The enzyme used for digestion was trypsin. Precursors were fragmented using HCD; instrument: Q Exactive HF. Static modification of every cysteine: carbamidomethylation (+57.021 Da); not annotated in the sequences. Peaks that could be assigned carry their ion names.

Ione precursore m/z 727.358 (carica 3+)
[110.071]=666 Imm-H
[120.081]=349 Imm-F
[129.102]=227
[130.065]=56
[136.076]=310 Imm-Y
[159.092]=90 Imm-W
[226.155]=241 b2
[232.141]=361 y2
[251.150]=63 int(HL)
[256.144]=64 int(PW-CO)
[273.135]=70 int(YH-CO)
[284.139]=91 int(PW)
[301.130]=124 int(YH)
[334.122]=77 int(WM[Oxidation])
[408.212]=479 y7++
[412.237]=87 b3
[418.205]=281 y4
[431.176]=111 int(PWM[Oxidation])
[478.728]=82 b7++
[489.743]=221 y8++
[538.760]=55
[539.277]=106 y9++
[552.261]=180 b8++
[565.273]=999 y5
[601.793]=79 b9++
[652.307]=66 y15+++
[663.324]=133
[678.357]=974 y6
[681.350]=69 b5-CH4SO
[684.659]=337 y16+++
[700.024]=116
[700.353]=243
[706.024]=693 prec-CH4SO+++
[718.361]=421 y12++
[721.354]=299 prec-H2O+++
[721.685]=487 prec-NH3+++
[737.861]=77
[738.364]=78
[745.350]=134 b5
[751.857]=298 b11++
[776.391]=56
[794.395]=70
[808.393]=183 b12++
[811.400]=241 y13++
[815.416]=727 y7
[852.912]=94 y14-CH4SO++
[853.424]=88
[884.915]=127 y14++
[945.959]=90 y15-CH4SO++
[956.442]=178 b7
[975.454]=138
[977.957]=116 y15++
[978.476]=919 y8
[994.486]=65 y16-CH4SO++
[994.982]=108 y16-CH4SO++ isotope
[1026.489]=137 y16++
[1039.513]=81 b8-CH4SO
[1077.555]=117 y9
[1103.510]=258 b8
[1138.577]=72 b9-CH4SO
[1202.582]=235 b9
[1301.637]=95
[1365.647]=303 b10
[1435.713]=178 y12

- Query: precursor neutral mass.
  From (m/z − 1.00728) × 3 we get 2179.052 Da.

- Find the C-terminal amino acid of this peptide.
  R, that is, arginine.

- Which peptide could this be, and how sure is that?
  1. KPWM[Oxidation]WPNFVYHLFGEGR: secure, 99%